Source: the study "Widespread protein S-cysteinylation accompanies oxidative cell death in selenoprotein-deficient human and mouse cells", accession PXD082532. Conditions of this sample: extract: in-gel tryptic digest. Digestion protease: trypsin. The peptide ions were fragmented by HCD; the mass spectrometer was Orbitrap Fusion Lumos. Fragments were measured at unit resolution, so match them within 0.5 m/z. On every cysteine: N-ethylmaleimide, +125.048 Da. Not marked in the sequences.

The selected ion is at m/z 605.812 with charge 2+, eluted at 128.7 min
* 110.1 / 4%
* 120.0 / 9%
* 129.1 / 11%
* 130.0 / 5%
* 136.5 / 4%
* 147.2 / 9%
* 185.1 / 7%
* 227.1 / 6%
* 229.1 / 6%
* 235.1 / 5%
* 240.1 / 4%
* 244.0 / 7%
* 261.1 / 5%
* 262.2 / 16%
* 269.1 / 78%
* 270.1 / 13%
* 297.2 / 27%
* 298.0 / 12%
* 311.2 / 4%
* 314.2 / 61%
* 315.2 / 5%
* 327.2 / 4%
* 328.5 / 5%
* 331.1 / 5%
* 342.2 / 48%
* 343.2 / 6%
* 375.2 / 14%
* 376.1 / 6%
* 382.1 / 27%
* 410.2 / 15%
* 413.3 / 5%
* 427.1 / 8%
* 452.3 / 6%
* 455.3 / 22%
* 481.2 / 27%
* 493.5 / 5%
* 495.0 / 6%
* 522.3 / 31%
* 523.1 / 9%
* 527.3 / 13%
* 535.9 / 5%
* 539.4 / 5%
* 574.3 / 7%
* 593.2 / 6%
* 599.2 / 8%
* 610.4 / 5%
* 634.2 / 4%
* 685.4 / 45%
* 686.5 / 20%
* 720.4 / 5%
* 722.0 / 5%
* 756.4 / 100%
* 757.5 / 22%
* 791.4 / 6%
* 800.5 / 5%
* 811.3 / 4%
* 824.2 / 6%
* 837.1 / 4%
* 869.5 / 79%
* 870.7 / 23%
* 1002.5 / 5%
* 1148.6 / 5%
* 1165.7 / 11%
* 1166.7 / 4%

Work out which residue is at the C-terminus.
Lysine [K].

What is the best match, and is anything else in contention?
CLLAYFLDK
Confidence: 99%

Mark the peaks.
imm(F) (120.0); y1-H2O (129.1); y1 (147.2); y2 (262.2); a2 (314.2); b2 (342.2); y3 (375.2); b3 (455.3); y4 (522.3); y4 isotope (523.1); y5 (685.4); y5 isotope (686.5); y6 (756.4); y6 isotope (757.5); y7 (869.5); y7 isotope (870.7)

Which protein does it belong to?
6-phosphofructo-2-kinase/fructose-2,6-bisphosphatase 1 (PFKFB1, P16118, Homo sapiens), residues 399 to 407; number of other genes with the same peptide: 8.

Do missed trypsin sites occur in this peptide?
No.

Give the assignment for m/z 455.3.
What appears at m/z 455.3 is b3, namely the first 3 residues (CLL), charge 1+.

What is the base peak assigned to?
Identity of m/z 756.4: y6 - the last 6 residues (AYFLDK), charge 1+.